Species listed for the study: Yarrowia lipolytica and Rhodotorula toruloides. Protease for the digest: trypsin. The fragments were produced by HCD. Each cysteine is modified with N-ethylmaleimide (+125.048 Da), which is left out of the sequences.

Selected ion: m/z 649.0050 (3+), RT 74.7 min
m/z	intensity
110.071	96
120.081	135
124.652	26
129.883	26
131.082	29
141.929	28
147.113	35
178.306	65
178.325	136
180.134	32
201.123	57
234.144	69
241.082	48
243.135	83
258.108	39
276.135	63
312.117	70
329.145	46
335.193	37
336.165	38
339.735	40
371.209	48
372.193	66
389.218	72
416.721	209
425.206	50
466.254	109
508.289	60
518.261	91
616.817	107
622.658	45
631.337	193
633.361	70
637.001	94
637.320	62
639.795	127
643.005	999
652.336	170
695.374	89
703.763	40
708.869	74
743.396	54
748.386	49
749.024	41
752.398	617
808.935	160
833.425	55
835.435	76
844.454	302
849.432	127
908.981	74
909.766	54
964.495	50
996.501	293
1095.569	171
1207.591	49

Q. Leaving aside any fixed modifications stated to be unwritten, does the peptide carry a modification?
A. No modification to report.

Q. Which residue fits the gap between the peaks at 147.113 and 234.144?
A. Gap of 87.031 observed, consistent with residue mass 87.032 for serine (S).

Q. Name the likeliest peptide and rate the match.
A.
1) QEALSIAHVFTDLNATSK: 99%

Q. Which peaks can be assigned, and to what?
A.
- 643.005: precursor-H2O+++
- 752.398: y14++
- 844.454: y16++
- 996.501: y9+
- 416.721: b8-H2O++
- 1095.569: y10+
- 652.336: y12++
- 808.935: y15++
- 120.081: imm F
- 849.432: y8+
- 466.254: b9-H2O++
- 616.817: y11++
- 110.071: imm H
- 695.374: b7-H2O+
- 908.981: y17++
- 633.361: y6+
- 312.117: b3-NH3+
- 234.144: y2+
- 201.123: internal-LS
- 743.396: y14-H2O++
- 425.206: b4-NH3+
- 748.386: y7+
- 241.082: b2-NH3+
- 329.145: b3+
- 258.108: b2+
- 335.193: y3+
- 147.113: y1+

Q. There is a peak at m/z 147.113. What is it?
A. m/z: 147.113 | Ion: y1+ | Description: the last residue (K), charge 1+